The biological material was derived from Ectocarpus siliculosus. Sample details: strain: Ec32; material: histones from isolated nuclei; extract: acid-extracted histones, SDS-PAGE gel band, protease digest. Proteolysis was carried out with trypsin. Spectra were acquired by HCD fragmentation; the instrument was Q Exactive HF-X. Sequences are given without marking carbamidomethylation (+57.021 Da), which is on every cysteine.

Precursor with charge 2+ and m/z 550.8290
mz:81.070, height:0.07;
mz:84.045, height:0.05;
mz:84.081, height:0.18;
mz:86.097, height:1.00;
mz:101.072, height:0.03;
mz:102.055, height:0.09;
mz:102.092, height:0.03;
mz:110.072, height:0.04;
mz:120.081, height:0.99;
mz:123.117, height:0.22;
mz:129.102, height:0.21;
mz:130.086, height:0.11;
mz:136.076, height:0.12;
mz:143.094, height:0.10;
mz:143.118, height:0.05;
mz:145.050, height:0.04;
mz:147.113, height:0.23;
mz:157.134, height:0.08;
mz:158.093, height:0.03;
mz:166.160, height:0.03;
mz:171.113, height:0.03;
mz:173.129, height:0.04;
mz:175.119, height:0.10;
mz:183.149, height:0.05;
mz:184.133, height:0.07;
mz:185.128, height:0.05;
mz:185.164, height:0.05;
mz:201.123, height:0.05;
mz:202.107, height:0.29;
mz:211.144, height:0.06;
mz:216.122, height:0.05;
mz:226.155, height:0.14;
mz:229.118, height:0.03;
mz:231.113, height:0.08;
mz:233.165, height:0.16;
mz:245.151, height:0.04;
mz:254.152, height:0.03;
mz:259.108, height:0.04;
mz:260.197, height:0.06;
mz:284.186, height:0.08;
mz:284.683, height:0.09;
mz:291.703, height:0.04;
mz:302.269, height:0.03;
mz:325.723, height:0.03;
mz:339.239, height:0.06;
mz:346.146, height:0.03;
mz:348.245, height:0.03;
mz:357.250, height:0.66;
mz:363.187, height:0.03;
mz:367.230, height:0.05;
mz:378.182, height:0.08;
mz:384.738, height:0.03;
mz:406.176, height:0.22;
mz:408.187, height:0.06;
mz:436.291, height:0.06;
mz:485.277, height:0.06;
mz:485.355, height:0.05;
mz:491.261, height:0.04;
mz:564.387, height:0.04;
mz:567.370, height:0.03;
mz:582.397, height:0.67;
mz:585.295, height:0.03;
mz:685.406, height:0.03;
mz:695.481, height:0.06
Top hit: [Gln->pyro-Glu]-QFFIPKPLK - 0.99
PTMs: cyclisation to pyroglutamate on the N-terminus
Formula: C57H85N11O11
Precursor error: +0.4 ppm
Matched intensity: 67%
Bond coverage: 6 of 8
Organism: Ectocarpus siliculosus
Precursor neutral mass: 1099.643 Da
Explained peaks:
ion	m/z
a1	84.045
imm(K-17)	84.081
imm(L/I)	86.097
imm(Q)	101.072
imm(F)	120.081
y1-18	129.102
y1-17	130.086
y1	147.113
internal IP-28	183.149
internal IP	211.144
internal PK	226.155
a2	231.113
b2	259.108
y2	260.197
y5^2+	291.703
y3-18	339.239
y6^2+	348.245
y3	357.250
a3	378.182
b3	406.176
internal IPKP	436.291
y5	582.397
y6	695.481